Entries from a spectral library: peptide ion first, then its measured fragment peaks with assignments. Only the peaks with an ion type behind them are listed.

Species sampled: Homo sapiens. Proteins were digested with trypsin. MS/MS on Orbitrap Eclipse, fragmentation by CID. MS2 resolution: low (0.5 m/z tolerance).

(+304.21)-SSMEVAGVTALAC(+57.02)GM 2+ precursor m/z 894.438
367.2 20 (y3)
438.0 23 (y4)
451.4 15 (a2)
551.2 24 (y5)
723.3 97 (y7)
724.3 47 (y7 M+1)
739.4 11 (b4)
838.4 38 (b5)
839.6 22 (b5 M+1)
879.5 21 (y9)
880.3 12 (y9 M+1)
909.5 21 (b6)
950.5 24 (y10)
951.5 15 (y10 M+1)
1065.6 100 (b8)
1066.5 70 (b8 M+1)
1166.6 20 (b9)
1237.6 29 (b10)
1238.7 28 (b10 M+1)
1350.8 52 (b11)
1351.7 35 (b11 M+1)
1421.8 28 (b12)
Estimated confidence: confident

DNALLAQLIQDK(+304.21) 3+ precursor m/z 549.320
301.1 8 (b3)
347.7 48 (y3++)
404.4 22 (y4++)
414.2 15 (b4)
420.4 11 (b8++)
451.3 40 (y1)
476.7 31 (b9++)
510.3 7 (b5-NH3)
524.8 100 (y6++)
527.4 56 (b5)
528.4 12 (b5 M+1)
560.6 39 (y7++)
566.4 51 (y2)
567.4 9 (y2 M+1)
598.4 54 (b6 or b11++)
617.0 50 (y8++)
673.5 27 (y9++)
694.4 48 (y3)
695.4 8 (y3 M+1)
709.2 14 (y10++)
726.4 21 (b7)
839.4 26 (b8)
840.4 8 (b8 M+1)
952.6 23 (b9)
953.6 9 (b9 M+1)
Estimated confidence: confident